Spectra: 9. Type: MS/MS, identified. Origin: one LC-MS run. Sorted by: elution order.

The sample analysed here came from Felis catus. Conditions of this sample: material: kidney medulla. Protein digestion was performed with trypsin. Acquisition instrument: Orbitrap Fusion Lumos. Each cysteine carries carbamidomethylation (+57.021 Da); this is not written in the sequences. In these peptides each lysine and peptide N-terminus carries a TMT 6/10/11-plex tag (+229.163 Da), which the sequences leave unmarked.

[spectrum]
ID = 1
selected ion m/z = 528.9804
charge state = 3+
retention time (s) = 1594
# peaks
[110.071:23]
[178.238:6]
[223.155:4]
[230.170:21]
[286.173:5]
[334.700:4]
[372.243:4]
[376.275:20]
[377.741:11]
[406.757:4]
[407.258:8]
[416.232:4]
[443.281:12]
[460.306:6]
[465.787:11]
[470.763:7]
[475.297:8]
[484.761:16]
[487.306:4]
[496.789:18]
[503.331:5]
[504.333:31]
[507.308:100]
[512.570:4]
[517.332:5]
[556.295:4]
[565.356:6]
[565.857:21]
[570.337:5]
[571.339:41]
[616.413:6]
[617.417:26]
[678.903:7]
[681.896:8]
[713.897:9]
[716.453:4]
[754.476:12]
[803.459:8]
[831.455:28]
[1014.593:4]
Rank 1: AAAQPYHIQK, 0.99
Taxon: Felis catus
Ions assigned:
376.275  y1
504.333  y2
617.417  y3
754.476  y4
377.741  y4^2
1014.593  y6
372.243  b2
443.281  b3
571.339  b4
831.455  b6
484.761  b7^2
487.306  y2-17
803.459  a6
110.071  Imm-H
230.170  intact tag

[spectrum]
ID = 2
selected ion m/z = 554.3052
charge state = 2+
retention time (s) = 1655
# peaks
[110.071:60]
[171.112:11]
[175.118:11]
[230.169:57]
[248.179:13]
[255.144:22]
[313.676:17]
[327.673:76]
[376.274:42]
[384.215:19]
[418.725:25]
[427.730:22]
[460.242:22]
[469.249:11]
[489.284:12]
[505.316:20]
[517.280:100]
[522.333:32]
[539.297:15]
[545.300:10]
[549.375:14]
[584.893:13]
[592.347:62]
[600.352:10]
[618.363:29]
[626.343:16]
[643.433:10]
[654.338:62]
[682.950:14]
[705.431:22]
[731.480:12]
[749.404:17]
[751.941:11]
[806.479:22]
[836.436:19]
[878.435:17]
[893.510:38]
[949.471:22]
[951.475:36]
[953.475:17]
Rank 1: STLSMSPR, 0.90
Taxon: Felis catus
Ions assigned:
175.118  y1
618.363  b4
749.404  b5
836.436  b6
255.144  y2-17
600.352  b4-18
545.300  prec-18^2
230.169  intact tag

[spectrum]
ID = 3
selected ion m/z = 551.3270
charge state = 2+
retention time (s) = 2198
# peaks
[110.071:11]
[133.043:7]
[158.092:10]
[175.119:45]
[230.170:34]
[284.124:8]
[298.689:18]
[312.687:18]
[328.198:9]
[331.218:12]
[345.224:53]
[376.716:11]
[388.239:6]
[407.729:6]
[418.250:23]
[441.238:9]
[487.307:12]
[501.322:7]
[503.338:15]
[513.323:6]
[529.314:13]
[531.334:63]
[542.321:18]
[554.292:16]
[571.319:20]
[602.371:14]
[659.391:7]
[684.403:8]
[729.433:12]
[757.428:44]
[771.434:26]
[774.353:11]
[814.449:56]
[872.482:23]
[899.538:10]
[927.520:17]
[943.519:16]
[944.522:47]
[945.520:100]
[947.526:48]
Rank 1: TSLPEGIR, 0.99
Taxon: Felis catus
Ions assigned:
175.119  y1
345.224  y3
571.319  y5
684.403  y6
771.434  y7
331.218  b1
418.250  b2
531.334  b3
757.428  b5
814.449  b6
158.092  y1-17
328.198  y3-17
554.292  y5-17
513.323  b3-18
503.338  a3
729.433  a5
542.321  prec-18^2
284.124  internal PEG
230.170  intact tag

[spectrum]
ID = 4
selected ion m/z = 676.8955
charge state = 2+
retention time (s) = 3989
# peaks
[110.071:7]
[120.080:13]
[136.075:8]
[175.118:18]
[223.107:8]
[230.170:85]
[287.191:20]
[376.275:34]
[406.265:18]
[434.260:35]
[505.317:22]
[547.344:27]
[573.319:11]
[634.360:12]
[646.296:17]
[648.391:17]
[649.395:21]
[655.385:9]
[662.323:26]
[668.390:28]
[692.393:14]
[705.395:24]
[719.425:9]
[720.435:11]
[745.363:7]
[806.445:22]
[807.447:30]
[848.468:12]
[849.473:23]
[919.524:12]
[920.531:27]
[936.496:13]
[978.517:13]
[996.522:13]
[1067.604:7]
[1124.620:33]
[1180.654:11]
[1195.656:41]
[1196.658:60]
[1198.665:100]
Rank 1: GFLTAEEK, 0.99
Taxon: Felis catus
Ions assigned:
376.275  y1
505.317  y2
634.360  y3
705.395  y4
806.445  y5
919.524  y6
287.191  b1
434.260  b2
547.344  b3
648.391  b4
719.425  b5
848.468  b6
406.265  a2
120.080  Imm-F
230.170  intact tag

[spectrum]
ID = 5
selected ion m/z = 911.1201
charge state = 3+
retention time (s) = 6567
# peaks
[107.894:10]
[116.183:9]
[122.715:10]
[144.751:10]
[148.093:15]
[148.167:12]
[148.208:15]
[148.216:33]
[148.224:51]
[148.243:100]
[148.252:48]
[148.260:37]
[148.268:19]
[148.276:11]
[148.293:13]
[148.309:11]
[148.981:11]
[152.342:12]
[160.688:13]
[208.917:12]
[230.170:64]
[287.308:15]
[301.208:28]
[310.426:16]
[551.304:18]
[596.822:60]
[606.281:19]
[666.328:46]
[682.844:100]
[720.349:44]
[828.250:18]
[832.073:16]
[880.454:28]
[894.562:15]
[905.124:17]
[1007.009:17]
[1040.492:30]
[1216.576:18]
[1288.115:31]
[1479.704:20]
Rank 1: ASYDTLCVLDGDKDSINCAR, 0.90
Taxon: Felis catus
Ions assigned:
720.349  y6
596.822  y8^2
682.844  y10^2
1479.704  y11
301.208  b1
551.304  b3
666.328  b4
880.454  b6
1040.492  b7
905.124  prec-18^3
230.170  intact tag

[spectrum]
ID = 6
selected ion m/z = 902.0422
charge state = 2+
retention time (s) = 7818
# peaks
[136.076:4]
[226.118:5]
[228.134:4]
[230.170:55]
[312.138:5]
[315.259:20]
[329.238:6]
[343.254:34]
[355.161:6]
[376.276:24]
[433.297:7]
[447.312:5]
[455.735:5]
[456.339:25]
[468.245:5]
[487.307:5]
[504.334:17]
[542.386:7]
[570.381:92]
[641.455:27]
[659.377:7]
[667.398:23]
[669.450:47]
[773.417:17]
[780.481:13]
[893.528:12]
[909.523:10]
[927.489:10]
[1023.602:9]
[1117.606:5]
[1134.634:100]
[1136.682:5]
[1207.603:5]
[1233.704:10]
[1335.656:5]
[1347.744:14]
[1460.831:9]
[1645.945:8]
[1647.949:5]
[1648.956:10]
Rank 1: ILNVPQELYQK, 0.99
Taxon: Felis catus
Ions assigned:
376.276  y1
504.334  y2
667.398  y3
780.481  y4
909.523  y5
1134.634  y7
1233.704  y8
1347.744  y9
1460.831  y10
343.254  b1
456.339  b2
570.381  b3
669.450  b4
1023.602  b7
1136.682  b8
487.307  y2-17
1117.606  y7-17
315.259  a1
542.386  a3
641.455  a4
893.528  prec-17^2
226.118  internal PQ
228.134  internal LN
355.161  internal PQE
468.245  internal PQEL
136.076  Imm-Y
230.170  intact tag

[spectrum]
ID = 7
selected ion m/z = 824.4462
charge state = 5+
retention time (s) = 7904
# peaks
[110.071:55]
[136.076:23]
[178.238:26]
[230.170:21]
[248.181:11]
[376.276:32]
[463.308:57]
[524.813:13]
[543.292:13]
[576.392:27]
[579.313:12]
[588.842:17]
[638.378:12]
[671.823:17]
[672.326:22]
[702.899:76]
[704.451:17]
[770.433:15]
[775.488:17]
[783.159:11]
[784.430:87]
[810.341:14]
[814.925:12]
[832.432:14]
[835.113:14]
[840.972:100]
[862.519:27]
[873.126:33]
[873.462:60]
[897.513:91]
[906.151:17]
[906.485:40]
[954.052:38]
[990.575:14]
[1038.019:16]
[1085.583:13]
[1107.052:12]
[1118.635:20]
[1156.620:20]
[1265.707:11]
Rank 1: AENFKQVEYLLIHGTADDNVHFQQSAQISK, 0.99
Taxon: Felis catus
Ions assigned:
376.276  y1
463.308  y2
576.392  y3
704.451  y4
775.488  y5
862.519  y6
990.575  y7
1118.635  y8
1265.707  y9
1038.019  y17^2
524.813  b5^2
588.842  b6^2
638.378  b7^2
702.899  b8^2
784.430  b9^2
840.972  b10^2
897.513  b11^2
954.052  b12^2
835.113  b18^3
873.126  b19^3
906.151  b20^3
110.071  Imm-H
136.076  Imm-Y
230.170  intact tag
873.462  b19^3 M+1
906.485  b20^3 M+1

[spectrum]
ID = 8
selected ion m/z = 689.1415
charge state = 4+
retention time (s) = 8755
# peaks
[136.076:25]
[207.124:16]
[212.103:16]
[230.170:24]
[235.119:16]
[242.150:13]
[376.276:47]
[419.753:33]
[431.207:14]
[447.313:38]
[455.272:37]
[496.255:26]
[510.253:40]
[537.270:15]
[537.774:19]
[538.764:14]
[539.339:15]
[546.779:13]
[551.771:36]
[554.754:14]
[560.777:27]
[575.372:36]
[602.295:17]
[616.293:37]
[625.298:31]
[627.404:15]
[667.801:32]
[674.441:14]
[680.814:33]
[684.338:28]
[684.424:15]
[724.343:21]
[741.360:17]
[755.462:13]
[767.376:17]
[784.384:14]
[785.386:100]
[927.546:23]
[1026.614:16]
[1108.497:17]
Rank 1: LVGQGATAVLLDLPNSDGEVQAK, 0.90
Taxon: Felis catus
Ions assigned:
376.276  y1
447.313  y2
575.372  y3
674.441  y4
627.404  b4
684.424  b5
755.462  b6
927.546  b8
1026.614  b9
230.170  intact tag

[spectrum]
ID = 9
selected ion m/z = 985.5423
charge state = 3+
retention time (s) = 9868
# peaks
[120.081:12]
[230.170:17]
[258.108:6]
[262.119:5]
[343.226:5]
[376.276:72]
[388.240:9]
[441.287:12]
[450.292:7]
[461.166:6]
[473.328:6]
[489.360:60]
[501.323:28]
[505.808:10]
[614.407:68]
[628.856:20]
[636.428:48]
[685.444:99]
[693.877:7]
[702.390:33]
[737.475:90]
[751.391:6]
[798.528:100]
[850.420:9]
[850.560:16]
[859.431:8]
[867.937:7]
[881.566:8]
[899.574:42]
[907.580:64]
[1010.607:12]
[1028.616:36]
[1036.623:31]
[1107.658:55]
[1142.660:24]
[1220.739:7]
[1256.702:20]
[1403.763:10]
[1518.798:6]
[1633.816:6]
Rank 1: GTLLALTENNFDDTIAEGITFIK, 0.99
Taxon: Felis catus
Ions assigned:
376.276  y1
489.360  y2
636.428  y3
737.475  y4
850.560  y5
907.580  y6
1036.623  y7
1107.658  y8
1220.739  y9
388.240  b2
501.323  b3
614.407  b4
685.444  b5
798.528  b6
899.574  b7
1028.616  b8
1142.660  b9
1256.702  b10
1403.763  b11
1518.798  b12
1633.816  b13
881.566  b7-18
1010.607  b8-18
473.328  a3
258.108  internal AEG
262.119  internal NF
120.081  Imm-F
230.170  intact tag